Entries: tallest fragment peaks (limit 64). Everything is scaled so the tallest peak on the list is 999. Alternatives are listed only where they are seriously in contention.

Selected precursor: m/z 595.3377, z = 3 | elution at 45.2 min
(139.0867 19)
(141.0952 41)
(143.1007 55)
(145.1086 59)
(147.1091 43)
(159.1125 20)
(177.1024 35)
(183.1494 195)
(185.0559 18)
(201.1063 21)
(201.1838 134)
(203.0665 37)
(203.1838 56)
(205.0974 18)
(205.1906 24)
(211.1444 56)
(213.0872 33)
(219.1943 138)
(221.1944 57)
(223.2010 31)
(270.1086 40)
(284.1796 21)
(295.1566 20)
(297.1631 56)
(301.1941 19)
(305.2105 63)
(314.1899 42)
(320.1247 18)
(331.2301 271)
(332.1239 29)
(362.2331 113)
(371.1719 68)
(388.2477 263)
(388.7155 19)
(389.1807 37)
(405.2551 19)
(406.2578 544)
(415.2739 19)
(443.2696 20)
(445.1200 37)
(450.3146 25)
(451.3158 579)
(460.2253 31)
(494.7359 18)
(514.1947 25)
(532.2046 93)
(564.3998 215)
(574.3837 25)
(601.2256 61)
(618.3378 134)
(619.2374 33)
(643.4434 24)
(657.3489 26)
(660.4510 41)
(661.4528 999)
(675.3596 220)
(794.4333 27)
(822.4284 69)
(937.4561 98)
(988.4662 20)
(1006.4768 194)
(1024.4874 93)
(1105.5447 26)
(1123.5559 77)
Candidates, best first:
1) [+304.2054]-TPDGFDSVPLK[+304.2054] | confident, 99%
Mods: an iTRAQ 8-plex tag on the N-terminus and an iTRAQ 8-plex tag on K11; Formula: C67[13C]14H130N18[15N]2O24; Monoisotopic mass: 1782.9977 Da; Mass error: -3.6 ppm; Matched intensity: 71%; Backbone bonds with an ion: 9 of 10; Protein: Endosome/lysosome-associated apoptosis and autophagy regulator 1 (Elapor1, B2RYC5)
What each peak is: internal GF-CO 177.1024 | internal PL-CO 183.1494 | internal DS-H2O 185.0559 | internal DS 203.0665 | internal GF 205.0974 | internal PL 211.1444 | internal PD 213.0872 | internal PDG 270.1086 | whole tag 305.2105 | internal DGF 320.1247 | y3(2+) 331.2301 | b1 406.2578 | y5-H2O(2+) 415.2739 | y1 451.3158 | internal PDGFD 532.2046 | y2 564.3998 | b3 618.3378 | internal PDGFDS 619.2374 | y3-H2O 643.4434 | b4-H2O 657.3489 | y3 661.4528 | b4 675.3596 | a5 794.4333 | b5 822.4284 | b6 937.4561 | b7-H2O 1006.4768 | b7 1024.4874 | b8-H2O 1105.5447 | b8 1123.5559

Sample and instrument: The analysed material came from Rattus rattus. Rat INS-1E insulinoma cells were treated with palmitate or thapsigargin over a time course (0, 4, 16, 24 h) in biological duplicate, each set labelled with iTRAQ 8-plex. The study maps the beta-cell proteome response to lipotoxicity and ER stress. Sample conditions: material: INS-1E insulinoma cells; strain: INS-1E. Protease for the digest: trypsin. Acquisition: HCD on LTQ Orbitrap Velos.